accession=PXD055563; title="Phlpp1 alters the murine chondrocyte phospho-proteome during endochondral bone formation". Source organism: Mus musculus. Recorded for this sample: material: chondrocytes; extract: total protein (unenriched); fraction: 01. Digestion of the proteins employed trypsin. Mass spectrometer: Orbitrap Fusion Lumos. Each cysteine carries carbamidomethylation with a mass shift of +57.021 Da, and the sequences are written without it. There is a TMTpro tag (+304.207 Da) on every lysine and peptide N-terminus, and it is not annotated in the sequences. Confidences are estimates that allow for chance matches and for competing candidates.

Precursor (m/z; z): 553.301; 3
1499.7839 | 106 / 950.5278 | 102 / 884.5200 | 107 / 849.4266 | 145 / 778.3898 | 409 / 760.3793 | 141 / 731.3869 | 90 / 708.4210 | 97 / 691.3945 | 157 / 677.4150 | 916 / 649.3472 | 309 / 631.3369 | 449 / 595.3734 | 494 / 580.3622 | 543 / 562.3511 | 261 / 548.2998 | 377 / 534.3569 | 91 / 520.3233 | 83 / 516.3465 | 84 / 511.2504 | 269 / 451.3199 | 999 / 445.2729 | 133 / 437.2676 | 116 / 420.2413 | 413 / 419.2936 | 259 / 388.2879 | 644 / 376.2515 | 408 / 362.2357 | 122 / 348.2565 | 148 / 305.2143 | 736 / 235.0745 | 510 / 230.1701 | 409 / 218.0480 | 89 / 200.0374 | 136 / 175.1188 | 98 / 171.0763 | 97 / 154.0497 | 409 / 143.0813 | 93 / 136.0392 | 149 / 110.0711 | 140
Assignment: DQTEATQEK (high)
Modified residues: only the fixed ones
Theoretical neutral mass: 1656.8816 Da
Bond coverage: 8 of 8
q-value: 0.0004
Organism: Mus musculus
Neutral mass: 1656.881 Da
Residues whose order the peaks leave open: none
Identified fragments: 451.3199 y1+ +K | 580.3622 y2+ +E | 708.4210 y3+ +Q | 420.2413 b1+ +D | 548.2998 b2+ +Q | 649.3472 b3+ +T | 778.3898 b4+ +E | 849.4266 b5+ +A | 562.3511 y2-H2O+ | 691.3945 y3-NH3+ | 631.3369 b3-H2O+ | 760.3793 b4-H2O+ | 305.2143 intact tag